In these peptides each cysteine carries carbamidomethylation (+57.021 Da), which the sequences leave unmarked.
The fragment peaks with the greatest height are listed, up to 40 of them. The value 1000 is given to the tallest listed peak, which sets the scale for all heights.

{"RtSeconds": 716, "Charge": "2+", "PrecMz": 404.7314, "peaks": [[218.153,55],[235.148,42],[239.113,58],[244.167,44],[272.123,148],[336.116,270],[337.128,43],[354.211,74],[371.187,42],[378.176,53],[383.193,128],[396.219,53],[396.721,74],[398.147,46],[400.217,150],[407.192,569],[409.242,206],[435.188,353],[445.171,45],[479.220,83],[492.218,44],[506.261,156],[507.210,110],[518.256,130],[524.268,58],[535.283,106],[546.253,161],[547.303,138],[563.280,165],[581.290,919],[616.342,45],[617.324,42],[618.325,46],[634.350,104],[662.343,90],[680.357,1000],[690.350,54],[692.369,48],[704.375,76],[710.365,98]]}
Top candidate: KVGDYVK (confidence 99%)
Calculated mass: 807.4491 Da | Share of listed intensity explained: 66% | Neutral mass: 807.448 Da
Assigned peaks: 409.242 is y3 +YVK; 524.268 is y4 +D; 581.290 is y5 +G; 680.357 is y6 +V; 400.217 is b4; 563.280 is b5 +Y; 662.343 is b6 +V; 506.261 is y4-H2O; 383.193 is b4-NH3; 546.253 is b5-NH3; 535.283 is a5; 634.350 is a6; 396.219 is precursor-NH3++; 272.123 is int. VGD; 336.116 is int. GDY; 435.188 is int. VGDY
Apparently also in the isolation window: HTMHIVNCAK, charge 3, m/z 404.20; its peaks: 239.113 is b2; 378.176 is y3; 492.218 is y4; 507.210 is b4; 704.375 is y6

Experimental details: The sample was obtained from Flavobacterium sp. F52. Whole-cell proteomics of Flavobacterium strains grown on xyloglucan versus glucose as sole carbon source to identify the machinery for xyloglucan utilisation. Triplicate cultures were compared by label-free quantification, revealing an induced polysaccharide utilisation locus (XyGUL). Experimental condition: material: whole cells; medium: minimal A medium with glucose. Cleavage enzyme: trypsin. Mass spectrometer used: Orbitrap Fusion.